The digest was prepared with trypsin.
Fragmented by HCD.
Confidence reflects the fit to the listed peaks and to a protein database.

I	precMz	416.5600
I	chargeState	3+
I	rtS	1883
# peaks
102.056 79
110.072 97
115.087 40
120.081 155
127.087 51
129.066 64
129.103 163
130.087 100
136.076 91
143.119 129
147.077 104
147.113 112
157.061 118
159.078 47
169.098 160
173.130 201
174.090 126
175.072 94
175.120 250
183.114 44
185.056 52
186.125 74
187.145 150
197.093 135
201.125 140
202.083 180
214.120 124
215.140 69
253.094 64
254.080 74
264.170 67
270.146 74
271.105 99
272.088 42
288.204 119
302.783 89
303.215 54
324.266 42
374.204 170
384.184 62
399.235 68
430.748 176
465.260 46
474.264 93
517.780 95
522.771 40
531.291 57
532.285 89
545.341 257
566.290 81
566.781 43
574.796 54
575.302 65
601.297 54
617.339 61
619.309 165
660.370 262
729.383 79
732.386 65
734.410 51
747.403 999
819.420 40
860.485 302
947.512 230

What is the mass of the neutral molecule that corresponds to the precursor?
In daltons, 1246.658, from (m/z − 1.00728) × 3.

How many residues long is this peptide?
A total of 11 residues.

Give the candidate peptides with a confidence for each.
VNSSLSDELRK
Conf.: very strong, 99%

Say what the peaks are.
  102.056 Imm-E
  129.103 y(1)-18
  130.087 y(1)-17
  147.077 int. SS-28
  147.113 y(1)
  157.061 int. SS-18
  173.130 int. SL-28
  174.090 int. NS-28
  175.072 int. SS
  183.114 int. SL-18
  186.125 a(2)
  197.093 b(2)-17
  201.125 int. SL
  202.083 int. NS
  214.120 b(2)
  264.170 y(4)-18^2
  303.215 y(2)
  374.204 y(6)^2
  399.235 int. ELR
  430.748 y(7)^2
  465.260 y(8)-18^2
  474.264 y(8)^2
  517.780 y(9)^2
  545.341 y(4)
  566.290 y(10)-17^2
  574.796 y(10)^2
  575.302 y(10)^2+i
  660.370 y(5)
  747.403 y(6)
  860.485 y(7)
  947.512 y(8)

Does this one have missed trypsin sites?
Count: 1. Location: after R10.

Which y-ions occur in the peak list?
y1, y2, y4, y5, y6, y7, y8, y9 and y10.

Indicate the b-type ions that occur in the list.
b2.

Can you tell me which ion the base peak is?
Ion y(6) is the peak at m/z 747.403: the last 6 residues (SDELRK), charge 1+.